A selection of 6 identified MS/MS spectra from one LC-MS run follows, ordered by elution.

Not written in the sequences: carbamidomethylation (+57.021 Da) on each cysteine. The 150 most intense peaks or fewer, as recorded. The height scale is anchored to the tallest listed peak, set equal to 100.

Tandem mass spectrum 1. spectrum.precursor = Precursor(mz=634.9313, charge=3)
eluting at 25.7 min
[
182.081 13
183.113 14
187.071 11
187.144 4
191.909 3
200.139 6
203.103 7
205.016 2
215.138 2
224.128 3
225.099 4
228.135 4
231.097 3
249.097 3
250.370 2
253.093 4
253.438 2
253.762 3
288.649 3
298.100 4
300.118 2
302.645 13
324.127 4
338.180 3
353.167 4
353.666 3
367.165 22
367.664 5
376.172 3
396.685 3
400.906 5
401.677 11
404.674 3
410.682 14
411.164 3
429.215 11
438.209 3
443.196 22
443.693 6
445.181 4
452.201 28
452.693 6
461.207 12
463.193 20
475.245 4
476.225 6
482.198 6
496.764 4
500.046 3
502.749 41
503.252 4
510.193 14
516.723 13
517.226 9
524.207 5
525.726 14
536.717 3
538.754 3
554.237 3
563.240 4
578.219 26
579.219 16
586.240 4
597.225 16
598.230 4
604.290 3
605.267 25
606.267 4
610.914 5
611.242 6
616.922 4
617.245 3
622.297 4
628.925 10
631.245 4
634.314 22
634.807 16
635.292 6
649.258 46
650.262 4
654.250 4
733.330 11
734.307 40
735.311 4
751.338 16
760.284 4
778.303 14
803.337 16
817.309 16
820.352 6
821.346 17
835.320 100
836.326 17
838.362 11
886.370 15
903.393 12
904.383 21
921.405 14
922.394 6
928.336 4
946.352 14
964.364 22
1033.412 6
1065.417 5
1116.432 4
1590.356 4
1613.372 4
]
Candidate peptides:
1. QVQHEESTEGEADHSGY | 0.99
Precursor error: +3.0 ppm
Explained intensity: 60%
Cleavages seen: 11 of 16
Ion assignments:
835.320  y8
649.258  y6
734.307  b6-NH3
578.219  y5
605.267  b5-NH3
964.364  y9
367.165  b6-H2O++
463.193  y4
836.326  y8 13C
821.346  b7-NH3
817.309  y8-H2O
579.219  y5 13C
751.338  b6
410.682  b7-H2O++
525.726  b9-H2O++
921.405  b8-H2O
946.352  y9-H2O
778.303  y7
302.645  b5-H2O++
182.081  y1
461.207  b8-H2O++
733.330  b6-H2O
838.362  b7
187.071  internal-EG
628.925  p-H2O+++
203.103  internal-TE-CO
820.352  b7-H2O
922.394  b8-NH3
200.139  a2
476.225  b4-NH3
367.664  b6-H2O++ 13C
1065.417  y10
524.207  y10-H2O++
563.240  b10++
475.245  b4-H2O
760.284  y7-H2O
650.262  y6 13C
445.181  y4-H2O
225.099  internal-HS
735.311  b6-NH3 13C
622.297  b5
253.093  internal-DH
606.267  b5-NH3 13C
631.245  y6-H2O
228.135  b2
376.172  b6++
604.290  b5-H2O
554.237  b10-H2O++
338.180  b3-H2O
231.097  internal-TE
411.164  internal-ADHS

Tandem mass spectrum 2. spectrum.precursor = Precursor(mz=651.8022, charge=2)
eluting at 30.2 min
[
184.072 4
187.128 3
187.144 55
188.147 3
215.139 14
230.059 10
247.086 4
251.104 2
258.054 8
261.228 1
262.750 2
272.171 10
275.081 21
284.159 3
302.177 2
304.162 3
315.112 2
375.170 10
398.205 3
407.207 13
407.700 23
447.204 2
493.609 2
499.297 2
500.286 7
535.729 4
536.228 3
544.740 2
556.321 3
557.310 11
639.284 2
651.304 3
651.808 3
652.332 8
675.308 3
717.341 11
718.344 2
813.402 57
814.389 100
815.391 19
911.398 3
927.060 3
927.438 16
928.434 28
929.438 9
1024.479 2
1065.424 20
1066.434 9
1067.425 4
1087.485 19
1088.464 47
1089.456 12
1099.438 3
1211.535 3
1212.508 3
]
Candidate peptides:
1. TICNPCGPVQ[Deamidated]R | 0.99
Precursor error: +3.2 ppm
Explained intensity: 61%
Cleavages seen: 7 of 10
Ion assignments:
814.389  y7
187.144  a2
1088.464  y9
928.434  y8
407.700  y7++
275.081  internal-CN
815.391  y7 13C
215.139  b2
717.341  y6
557.310  y5
375.170  b3
929.438  y8 13C
500.286  y4
247.086  internal-CN-CO
304.162  y2
188.147  a2 13C
911.398  y8-NH3
718.344  y6 13C
315.112  internal-PCG
544.740  y9++

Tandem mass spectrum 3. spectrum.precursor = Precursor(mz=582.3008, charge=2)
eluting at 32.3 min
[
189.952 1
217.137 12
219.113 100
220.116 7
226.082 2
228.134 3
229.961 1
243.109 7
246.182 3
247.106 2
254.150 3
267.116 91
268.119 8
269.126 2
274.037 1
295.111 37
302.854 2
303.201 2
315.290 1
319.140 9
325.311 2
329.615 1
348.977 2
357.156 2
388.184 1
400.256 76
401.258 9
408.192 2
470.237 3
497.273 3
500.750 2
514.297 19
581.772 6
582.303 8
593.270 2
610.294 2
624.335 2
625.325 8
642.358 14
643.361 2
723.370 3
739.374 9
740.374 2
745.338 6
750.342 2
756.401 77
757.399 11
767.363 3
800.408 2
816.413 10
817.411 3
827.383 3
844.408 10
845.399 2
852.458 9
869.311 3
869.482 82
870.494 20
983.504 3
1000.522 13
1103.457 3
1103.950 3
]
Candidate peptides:
1. YMINQNPGVK | 0.99
Precursor error: +5.6 ppm
Explained intensity: 67%
Cleavages seen: 8 of 9
Ion assignments:
267.116  a2
869.482  y8
756.401  y7
400.256  y4
295.111  b2
514.297  y5
642.358  y6
1000.522  y9
757.399  y7 13C
739.374  y7-NH3
401.258  y4 13C
852.458  y8-NH3
268.119  a2 13C
625.325  y6-NH3
243.109  internal-NQ
470.237  internal-INQN
497.273  y5-NH3
228.134  internal-IN
254.150  internal-PGV
246.182  y2
983.504  y9-NH3
740.374  y7-NH3 13C
408.192  b3
269.126  internal-NPG
643.361  y6 13C
303.201  y3

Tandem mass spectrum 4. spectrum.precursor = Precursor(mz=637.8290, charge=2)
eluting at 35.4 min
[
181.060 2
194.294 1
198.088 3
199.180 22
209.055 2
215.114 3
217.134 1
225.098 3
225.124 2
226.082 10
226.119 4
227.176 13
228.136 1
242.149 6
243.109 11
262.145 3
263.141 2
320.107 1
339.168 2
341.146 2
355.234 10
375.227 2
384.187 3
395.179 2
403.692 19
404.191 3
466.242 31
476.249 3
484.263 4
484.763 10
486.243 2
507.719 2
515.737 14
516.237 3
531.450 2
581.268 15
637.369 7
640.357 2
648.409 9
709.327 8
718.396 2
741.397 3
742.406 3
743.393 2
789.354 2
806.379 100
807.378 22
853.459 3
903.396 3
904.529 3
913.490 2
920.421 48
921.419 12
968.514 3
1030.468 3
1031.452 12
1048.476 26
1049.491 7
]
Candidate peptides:
1. LLQNPQDGFSR | 0.99
Precursor error: +1.5 ppm
Explained intensity: 79%
Cleavages seen: 6 of 10
Ion assignments:
806.379  y7
920.421  y8
466.242  y4
1048.476  y9
807.378  y7 13C
199.180  a2
403.692  y7++
581.268  y5
515.737  y9-H2O++
227.176  b2
1031.452  y9-NH3
921.419  y8 13C
243.109  internal-QN
355.234  b3
709.327  y6
242.149  internal-LQ
226.119  internal-PQ
404.191  y7++ 13C
1030.468  y9-H2O
215.114  internal-QN-CO
903.396  y8-NH3
516.237  y9-H2O++ 13C
395.179  y7-NH3++
789.354  y7-NH3
341.146  internal-PQD

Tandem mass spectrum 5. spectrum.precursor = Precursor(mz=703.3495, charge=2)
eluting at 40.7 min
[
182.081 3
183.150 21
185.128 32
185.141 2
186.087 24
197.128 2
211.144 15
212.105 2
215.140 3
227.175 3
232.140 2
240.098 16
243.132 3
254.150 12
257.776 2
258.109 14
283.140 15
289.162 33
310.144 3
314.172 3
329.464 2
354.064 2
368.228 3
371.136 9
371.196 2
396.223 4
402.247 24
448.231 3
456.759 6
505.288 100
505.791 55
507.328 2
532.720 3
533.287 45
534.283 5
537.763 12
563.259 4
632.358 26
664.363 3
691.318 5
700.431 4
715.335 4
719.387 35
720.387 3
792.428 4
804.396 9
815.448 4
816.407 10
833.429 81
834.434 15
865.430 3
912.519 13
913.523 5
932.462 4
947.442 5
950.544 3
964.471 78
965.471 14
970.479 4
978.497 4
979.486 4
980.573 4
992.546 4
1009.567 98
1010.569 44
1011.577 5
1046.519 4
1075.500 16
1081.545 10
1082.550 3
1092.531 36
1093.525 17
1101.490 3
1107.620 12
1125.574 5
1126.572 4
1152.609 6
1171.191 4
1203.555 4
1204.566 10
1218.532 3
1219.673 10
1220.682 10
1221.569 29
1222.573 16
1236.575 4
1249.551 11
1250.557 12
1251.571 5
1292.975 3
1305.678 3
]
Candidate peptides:
1. ALEQMNSVMLGGR | 0.99
Precursor error: -0.6 ppm
Explained intensity: 47%
Cleavages seen: 10 of 12
Ion assignments:
833.429  y8
964.471  y9
533.287  y5
1092.531  y10
719.387  y7
289.162  y3
185.128  b2
1221.569  y11
632.358  y6
402.247  y4
1093.525  y10 13C
1222.573  y11 13C
240.098  internal-EQ-H2O
1075.500  y10-NH3
834.434  y8 13C
258.109  internal-EQ
965.471  y9 13C
537.763  y10-H2O++
816.407  y8-NH3
947.442  y9-NH3
1203.555  y11-H2O
720.387  y7 13C
314.172  b3
243.132  internal-LE
215.140  internal-LE-CO
371.196  internal-LEQ
232.140  y2

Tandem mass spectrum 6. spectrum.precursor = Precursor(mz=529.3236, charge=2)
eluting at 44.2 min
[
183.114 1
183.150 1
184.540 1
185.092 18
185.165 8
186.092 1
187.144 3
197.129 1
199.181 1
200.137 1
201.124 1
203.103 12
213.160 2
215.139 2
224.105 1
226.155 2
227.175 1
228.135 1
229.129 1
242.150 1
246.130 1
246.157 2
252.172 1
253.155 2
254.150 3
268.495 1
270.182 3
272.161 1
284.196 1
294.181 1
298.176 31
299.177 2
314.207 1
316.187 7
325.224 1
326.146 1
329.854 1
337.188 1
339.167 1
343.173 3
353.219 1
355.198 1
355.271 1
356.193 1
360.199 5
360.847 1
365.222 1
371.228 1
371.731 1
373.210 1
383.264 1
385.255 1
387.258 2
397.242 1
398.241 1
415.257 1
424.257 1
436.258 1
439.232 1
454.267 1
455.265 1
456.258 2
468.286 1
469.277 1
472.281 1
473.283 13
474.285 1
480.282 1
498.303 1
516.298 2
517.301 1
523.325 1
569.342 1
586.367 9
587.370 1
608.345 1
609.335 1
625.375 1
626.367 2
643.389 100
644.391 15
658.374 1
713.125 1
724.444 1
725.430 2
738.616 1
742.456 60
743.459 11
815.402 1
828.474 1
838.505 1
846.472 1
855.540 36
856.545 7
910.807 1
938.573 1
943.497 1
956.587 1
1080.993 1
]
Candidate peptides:
1. TTLVGLLNAR | 0.99
Precursor error: +3.3 ppm
Explained intensity: 93%
Cleavages seen: 8 of 9
Ion assignments:
643.389  y6
742.456  y7
855.540  y8
298.176  b3-H2O
185.092  b2-H2O
644.391  y6 13C
473.283  y4
203.103  b2
743.459  y7 13C
586.367  y5
185.165  internal-LV-CO
316.187  b3
856.545  y8 13C
360.199  y3
343.173  y3-NH3
187.144  internal-TL-CO
270.182  internal-LVG
213.160  internal-LV
215.139  internal-TL
387.258  a4
456.258  y4-NH3
626.367  y6-NH3
299.177  b3-H2O 13C
246.157  y2
725.430  y7-NH3
228.135  internal-LN
474.285  y4 13C
199.181  internal-LL-CO
956.587  y9
284.196  internal-GLL
454.267  b5-H2O
314.207  internal-TLV
587.370  y5 13C
569.342  y5-NH3
383.264  internal-LVGL
397.242  b4-H2O
938.573  y9-H2O
415.257  b4
227.175  internal-LL
197.129  internal-TL-H2O
371.731  y7++
229.129  y2-NH3
398.241  internal-GLLN
200.137  internal-LN-CO
472.281  b5
371.228  internal-TLVG

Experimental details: Source species: Homo sapiens. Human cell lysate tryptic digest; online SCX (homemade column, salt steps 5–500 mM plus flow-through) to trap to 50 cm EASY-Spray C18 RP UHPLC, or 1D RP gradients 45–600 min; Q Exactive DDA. Experimental condition: run type: fraction series; material: cell lysate tryptic digest; method: 2D SCX-RP UHPLC-MS/MS, short gradients; fraction: SCX 20 mM salt step. Fragment ions were generated by HCD.